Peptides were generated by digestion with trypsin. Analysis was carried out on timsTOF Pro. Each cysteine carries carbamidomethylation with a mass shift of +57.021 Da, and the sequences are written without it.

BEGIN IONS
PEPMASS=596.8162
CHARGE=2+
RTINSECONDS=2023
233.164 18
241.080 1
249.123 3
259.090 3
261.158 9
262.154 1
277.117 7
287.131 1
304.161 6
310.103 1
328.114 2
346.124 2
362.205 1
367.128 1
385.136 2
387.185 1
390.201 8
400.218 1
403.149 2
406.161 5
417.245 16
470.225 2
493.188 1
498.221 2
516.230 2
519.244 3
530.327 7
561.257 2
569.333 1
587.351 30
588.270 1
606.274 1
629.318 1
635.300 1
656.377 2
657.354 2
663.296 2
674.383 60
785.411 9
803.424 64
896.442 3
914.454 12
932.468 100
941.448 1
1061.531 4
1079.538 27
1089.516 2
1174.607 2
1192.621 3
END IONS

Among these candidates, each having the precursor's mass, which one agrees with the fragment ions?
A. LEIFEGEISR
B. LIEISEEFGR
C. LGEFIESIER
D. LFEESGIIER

It's D: LFEESGIIER. The counts of b and y ions that match are 2 for A, 1 for B, 3 for C and 13 for D.

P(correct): 0.99
Peak annotations:
932.468 → y8
803.424 → y7
674.383 → y6
587.351 → y5
1079.538 → y9
233.164 → a2
417.245 → y3
914.454 → y8-H2O
261.158 → b2
785.411 → y7-H2O
390.201 → b3
277.117 → int. FE
530.327 → y4
304.161 → y2
406.161 → int. FEE
1061.531 → y9-H2O
519.244 → b4
249.123 → int. FE-CO
1192.621 → prec
259.090 → int. EE
328.114 → int. EES-H2O
656.377 → y6-H2O
663.296 → b6
346.124 → int. EES
657.354 → y6-NH3
493.188 → int. FEES
400.218 → y3-NH3
387.185 → int. ESGI
569.333 → y5-H2O
606.274 → b5
362.205 → a3
241.080 → int. EE-H2O
588.270 → b5-H2O
287.131 → y2-NH3
635.300 → a6